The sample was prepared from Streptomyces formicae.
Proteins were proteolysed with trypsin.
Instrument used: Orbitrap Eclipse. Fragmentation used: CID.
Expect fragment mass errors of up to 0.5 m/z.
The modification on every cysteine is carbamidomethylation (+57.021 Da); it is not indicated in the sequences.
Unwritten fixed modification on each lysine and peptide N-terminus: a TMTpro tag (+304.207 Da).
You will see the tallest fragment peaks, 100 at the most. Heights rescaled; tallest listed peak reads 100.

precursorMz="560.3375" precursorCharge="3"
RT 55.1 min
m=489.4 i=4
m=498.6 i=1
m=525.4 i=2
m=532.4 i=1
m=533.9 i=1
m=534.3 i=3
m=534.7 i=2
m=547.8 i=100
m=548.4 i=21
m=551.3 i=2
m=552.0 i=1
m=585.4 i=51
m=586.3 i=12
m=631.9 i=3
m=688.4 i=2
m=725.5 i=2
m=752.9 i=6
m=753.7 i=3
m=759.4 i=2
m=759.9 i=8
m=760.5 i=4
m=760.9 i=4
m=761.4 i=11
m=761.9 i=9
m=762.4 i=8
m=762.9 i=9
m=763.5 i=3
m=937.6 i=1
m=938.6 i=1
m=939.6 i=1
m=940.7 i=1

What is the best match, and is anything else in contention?
IEKDPALER
Est. probability: 0.98

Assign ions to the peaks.
b4^2 (547.8), y5 (585.4), y5+i (586.3), b7^2 (688.4), b8^2 (752.9)

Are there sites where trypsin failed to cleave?
1 missed: after K3.